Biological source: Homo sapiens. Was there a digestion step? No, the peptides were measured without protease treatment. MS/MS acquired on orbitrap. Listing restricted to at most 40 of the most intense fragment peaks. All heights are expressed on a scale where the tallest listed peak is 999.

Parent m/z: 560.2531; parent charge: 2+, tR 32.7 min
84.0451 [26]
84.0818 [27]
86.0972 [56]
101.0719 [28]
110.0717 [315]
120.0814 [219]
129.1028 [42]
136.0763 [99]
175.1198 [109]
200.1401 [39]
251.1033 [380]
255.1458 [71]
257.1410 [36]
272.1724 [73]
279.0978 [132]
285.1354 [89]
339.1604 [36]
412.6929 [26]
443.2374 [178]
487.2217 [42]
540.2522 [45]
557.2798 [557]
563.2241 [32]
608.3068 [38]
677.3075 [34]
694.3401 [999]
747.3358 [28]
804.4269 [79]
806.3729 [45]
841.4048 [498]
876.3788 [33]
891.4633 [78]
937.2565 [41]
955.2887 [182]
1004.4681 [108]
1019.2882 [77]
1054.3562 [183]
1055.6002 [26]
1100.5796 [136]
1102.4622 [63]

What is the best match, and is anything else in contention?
{"DYFHNGNPR": "secure, 99%"}

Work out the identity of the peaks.
175.1198 y1 | 272.1724 y2 | 443.2374 y4 | 557.2798 y5 | 694.3401 y6 | 841.4048 y7 | 1004.4681 y8 | 279.0978 b2 | 563.2241 b4 | 255.1458 y2-NH3 | 540.2522 y5-NH3 | 677.3075 y6-NH3 | 339.1604 y6-NH3(2+) | 412.6929 y7-NH3(2+) | 251.1033 a2 | 257.1410 int FH-CO | 285.1354 int FH | 110.0717 imm. H | 120.0814 imm. F | 136.0763 imm. Y